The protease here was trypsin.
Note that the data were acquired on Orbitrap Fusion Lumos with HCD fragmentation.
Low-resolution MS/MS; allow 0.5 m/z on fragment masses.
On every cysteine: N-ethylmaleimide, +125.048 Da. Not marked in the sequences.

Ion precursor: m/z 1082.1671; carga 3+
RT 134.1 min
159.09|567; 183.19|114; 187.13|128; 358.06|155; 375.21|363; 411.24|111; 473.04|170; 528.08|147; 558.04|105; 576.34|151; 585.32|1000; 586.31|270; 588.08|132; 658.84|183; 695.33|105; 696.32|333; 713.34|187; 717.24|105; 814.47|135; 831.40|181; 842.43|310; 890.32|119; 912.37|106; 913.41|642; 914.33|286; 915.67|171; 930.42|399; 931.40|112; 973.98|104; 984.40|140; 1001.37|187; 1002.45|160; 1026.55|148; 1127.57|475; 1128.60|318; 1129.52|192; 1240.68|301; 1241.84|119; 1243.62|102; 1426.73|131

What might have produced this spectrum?
TQDQDENVALEACEFWLTLAEQPICK - 0.99

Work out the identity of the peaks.
immonium W = 159.09, y2-NH3 = 358.06, y2 = 375.21, y4 = 585.32, y4 13C = 586.31, y5-H2O = 695.33, y5-NH3 = 696.32, y5 = 713.34, b6 = 717.24, b7 = 831.40, y6 = 842.43, b8-H2O = 912.37, y7 = 913.41, y7 13C = 914.33, b8 = 930.42, b8 13C = 931.40, b9-NH3 = 984.40, b9 or y15++ = 1001.37, y8 = 1026.55, y9 = 1127.57, y9 13C = 1128.60, y10 = 1240.68, y10 13C = 1241.84, b11 = 1243.62, y11 = 1426.73

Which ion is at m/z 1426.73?
Peak at m/z 1426.73, assigned y11: the last 11 residues (WLTLAEQPICK), charge 1+.

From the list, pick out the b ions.
b6, b7, b8 and b11.

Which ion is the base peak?
The annotation at m/z 585.32 is y4, which stands for the last 4 residues (PICK), charge 1+.

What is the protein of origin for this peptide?
Transportin-1 (TNPO1, Q92973, Homo sapiens), residues 273 to 298; number of other genes with the same peptide: 1.